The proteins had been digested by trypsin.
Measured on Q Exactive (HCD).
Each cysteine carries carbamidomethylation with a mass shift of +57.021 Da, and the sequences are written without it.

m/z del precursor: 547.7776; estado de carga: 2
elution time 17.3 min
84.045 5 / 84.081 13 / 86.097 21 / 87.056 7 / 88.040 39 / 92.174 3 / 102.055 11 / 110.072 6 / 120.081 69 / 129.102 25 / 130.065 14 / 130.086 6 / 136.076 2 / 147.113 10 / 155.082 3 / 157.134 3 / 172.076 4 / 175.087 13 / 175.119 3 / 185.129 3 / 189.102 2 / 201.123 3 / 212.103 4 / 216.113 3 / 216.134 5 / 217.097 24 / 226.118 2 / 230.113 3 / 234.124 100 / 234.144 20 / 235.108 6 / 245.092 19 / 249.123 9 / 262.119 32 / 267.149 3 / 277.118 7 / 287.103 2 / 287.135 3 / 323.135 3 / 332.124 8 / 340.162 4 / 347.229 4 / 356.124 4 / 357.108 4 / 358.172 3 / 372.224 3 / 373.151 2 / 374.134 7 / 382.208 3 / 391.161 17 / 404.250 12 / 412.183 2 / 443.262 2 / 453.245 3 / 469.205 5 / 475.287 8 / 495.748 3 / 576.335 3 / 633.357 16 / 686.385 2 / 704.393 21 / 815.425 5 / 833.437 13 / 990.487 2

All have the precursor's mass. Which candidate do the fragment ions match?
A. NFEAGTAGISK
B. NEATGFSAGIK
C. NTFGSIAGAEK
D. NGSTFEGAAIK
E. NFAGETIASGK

A, sequence NFEAGTAGISK.

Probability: 0.99
Labelled peaks:
- Imm-E-18, 84.045
- Imm-K-17, 84.081
- Imm-L/I, 86.097
- a1, 87.056
- Imm-E, 102.055
- Imm-F, 120.081
- y1-18, 129.102
- y1-17, 130.086
- y1, 147.113
- int IS, 201.123
- int AGT-18, 212.103
- y2-18, 216.134
- int AGT, 230.113
- a2, 234.124
- y2, 234.144
- b2-17, 245.092
- int FE-28, 249.123
- b2, 262.119
- int FE, 277.118
- int GTAG, 287.135
- y3, 347.229
- b3-18, 373.151
- b3-17, 374.134
- b3, 391.161
- y4, 404.250
- y5, 475.287
- y6, 576.335
- y7, 633.357
- y8-18, 686.385
- y8, 704.393
- y9-18, 815.425
- y9, 833.437